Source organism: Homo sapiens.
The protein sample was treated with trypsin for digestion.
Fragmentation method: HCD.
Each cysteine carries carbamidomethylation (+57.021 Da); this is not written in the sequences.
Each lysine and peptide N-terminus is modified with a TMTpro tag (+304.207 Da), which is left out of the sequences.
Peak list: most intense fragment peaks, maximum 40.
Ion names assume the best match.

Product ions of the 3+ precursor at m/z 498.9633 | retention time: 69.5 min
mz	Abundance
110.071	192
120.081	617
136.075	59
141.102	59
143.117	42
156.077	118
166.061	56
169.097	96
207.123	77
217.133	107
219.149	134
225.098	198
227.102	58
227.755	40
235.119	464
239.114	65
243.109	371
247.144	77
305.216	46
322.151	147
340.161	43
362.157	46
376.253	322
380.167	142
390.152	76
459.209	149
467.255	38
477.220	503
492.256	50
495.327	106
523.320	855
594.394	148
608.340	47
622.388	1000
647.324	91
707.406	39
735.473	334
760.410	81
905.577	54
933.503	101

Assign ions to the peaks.
y(1) 156.077, y(2) 243.109, y(3) 380.167, y(4) 477.220, y(4)^2+ 239.114, y(6) 647.324, y(7) 760.410, b(1) 376.253, b(2) 523.320, b(3) 622.388, b(4) 735.473, b(6) 905.577, y(2)-H2O 225.098, y(3)-H2O 362.157, y(4)-H2O 459.209, a(2) 495.327, a(3) 594.394, PH-CO internal 207.123, FV-CO internal 219.149, PH internal 235.119, FV internal 247.144, PHS internal 322.151, immonium H 110.071, immonium F 120.081, whole tag 305.216

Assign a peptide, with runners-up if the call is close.
#1 AFVILGIPHSH	99%

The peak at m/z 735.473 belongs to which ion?
What appears at m/z 735.473 is b(4), namely the first 4 residues (AFVI), charge 1+.

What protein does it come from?
FAST kinase domain-containing protein 5, mitochondrial (FASTKD5, Q7L8L6), residues 212 to 222.